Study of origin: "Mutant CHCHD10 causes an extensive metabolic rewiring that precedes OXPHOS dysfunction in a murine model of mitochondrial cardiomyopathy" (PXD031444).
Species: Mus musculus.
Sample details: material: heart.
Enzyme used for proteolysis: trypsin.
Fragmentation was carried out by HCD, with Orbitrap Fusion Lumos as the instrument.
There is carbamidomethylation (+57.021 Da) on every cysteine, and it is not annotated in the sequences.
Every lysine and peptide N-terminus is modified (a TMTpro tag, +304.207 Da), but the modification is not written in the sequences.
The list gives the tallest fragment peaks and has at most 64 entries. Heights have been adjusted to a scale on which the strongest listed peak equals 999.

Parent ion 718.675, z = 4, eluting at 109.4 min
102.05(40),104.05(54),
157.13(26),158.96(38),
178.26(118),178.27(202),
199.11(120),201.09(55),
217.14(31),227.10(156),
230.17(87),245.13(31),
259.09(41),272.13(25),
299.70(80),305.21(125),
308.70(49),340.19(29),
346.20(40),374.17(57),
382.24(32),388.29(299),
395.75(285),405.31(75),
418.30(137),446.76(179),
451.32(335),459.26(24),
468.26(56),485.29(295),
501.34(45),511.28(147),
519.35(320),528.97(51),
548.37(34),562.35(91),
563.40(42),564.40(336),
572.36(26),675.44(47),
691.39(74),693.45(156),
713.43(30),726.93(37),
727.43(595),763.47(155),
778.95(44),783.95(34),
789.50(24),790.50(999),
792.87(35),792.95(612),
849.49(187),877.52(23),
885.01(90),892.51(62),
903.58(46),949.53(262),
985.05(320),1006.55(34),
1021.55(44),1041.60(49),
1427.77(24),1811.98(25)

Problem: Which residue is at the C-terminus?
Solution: It is lysine (K).

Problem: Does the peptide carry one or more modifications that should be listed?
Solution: No modifications to list.

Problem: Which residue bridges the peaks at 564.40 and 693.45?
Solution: The gap is 129.05, which matches glutamate (E), residue mass 129.04.

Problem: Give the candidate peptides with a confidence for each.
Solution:
1. ITPFEEKMIAEAIPELK | 99%

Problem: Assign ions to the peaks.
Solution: 451.32 y1, 564.40 y2, 693.45 y3, 790.50 y4, 395.75 y4(2+), 903.58 y5, 418.30 b1, 519.35 b2, 763.47 b4, 892.51 b5, 1021.55 b6, 727.43 b7(2+), 792.95 b8(2+), 849.49 b9(2+), 885.01 b10(2+), 949.53 b11(2+), 985.05 b12(2+), 1041.60 b13(2+), 675.44 y3-18, 501.34 b2-18, 783.95 b8-18(2+), 199.11 int TP, 201.09 int AE, 217.14 int MI-28, 227.10 int PE, 245.13 int MI, 259.09 int EE, 272.13 int AEA, 340.19 int IPE, 374.17 int PFE, 562.35 int EK, 691.39 int EEK, 102.05 imm E, 104.05 imm M, 305.21 tag ion

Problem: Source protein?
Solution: Malate dehydrogenase, mitochondrial (Mdh2, P08249), residues 308 to 324.

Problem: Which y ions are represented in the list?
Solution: y1, y2, y3, y4 and y5.

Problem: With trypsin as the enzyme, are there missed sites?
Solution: The sequence shows 1: after K7.